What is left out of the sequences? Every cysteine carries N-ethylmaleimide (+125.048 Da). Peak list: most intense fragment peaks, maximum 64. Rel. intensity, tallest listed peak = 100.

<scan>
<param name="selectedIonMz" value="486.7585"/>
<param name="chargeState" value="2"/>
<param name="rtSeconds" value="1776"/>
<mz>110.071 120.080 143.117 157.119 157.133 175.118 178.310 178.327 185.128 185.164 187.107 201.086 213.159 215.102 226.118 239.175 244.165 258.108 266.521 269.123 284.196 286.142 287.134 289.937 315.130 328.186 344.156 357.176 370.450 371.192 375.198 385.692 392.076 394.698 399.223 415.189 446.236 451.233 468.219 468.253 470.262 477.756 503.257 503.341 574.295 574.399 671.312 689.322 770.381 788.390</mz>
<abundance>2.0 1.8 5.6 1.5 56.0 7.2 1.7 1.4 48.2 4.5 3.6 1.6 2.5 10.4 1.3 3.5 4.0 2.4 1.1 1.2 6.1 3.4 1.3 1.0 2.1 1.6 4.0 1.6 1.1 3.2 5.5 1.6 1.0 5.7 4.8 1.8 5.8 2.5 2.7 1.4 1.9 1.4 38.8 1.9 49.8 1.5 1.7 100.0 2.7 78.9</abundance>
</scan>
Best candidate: ALVDAGAAER (very strong)
Elemental formula: C40H69N13O15
Theoretical neutral mass: 971.5036 Da
Share of listed intensity explained: 90%
Bond coverage: 7 of 9
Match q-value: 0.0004
Stretches of unproven order: A1-L2, A8-E9
Labelled peaks:
157.133 → a2
175.118 → y1
185.128 → b2
185.164 → internal LV-CO
187.107 → internal VD-CO
201.086 → internal AE
213.159 → internal LV
215.102 → internal VD
284.196 → b3
286.142 → internal VDA
287.134 → y2-NH3
315.130 → internal DAGA
328.186 → internal LVD
375.198 → y3
385.692 → y8-H2O++
394.698 → y8++
399.223 → b4
446.236 → y4
470.262 → b5
477.756 → p-H2O++
503.257 → y5
574.295 → y6
671.312 → y7-H2O
689.322 → y7
770.381 → y8-H2O
788.390 → y8

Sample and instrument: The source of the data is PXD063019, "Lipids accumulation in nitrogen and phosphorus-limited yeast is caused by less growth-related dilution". The study covers Yarrowia lipolytica and Rhodotorula toruloides. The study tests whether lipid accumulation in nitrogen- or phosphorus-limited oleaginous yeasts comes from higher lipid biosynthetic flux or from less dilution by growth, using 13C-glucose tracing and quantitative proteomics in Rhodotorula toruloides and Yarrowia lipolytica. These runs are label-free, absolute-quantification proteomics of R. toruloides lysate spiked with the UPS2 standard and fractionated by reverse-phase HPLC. Sample details: strain: IFO0880; material: cells; method: label-free data-dependent acquisition, Orbitrap Fusion Lumos. The protease used was trypsin. Fragmented using HCD.